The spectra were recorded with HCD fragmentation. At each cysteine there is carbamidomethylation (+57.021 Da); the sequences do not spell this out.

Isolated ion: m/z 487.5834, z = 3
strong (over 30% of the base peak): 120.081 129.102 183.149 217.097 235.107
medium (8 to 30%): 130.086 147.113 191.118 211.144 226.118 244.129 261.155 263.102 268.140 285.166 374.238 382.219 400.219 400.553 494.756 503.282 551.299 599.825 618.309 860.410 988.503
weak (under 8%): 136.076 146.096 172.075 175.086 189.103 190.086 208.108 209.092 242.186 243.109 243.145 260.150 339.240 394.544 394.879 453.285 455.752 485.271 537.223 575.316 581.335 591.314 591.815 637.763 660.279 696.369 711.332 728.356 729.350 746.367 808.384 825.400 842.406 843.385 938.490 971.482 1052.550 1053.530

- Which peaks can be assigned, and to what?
  147.11 = y1, 261.16 = y2, 374.24 = y3, 503.28 = y4, 618.31 = y5, 746.37 = y6, 860.41 = y7, 988.50 = y8, 494.76 = y8++, 551.30 = y9++, 599.83 = y10++, 400.22 = y10+++, 263.10 = b2, 129.10 = y1-H2O, 130.09 = y1-NH3, 243.15 = y2-H2O, 244.13 = y2-NH3, 485.27 = y4-H2O, 728.36 = y6-H2O, 842.41 = y7-H2O, 843.39 = y7-NH3, 971.48 = y8-NH3, 591.31 = y10-NH3++, 235.11 = a2, 183.15 = internal-PL-CO, 211.14 = internal-PL, 242.19 = internal-LK, 243.11 = internal-NQ, 339.24 = internal-PLK, 453.29 = internal-PLKN, 696.37 = internal-PLKNQD, 120.08 = immonium F, 400.55 = y10+++ iso1, 591.82 = y10-NH3++ iso1

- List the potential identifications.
    FDPLKNQDEINK - 0.99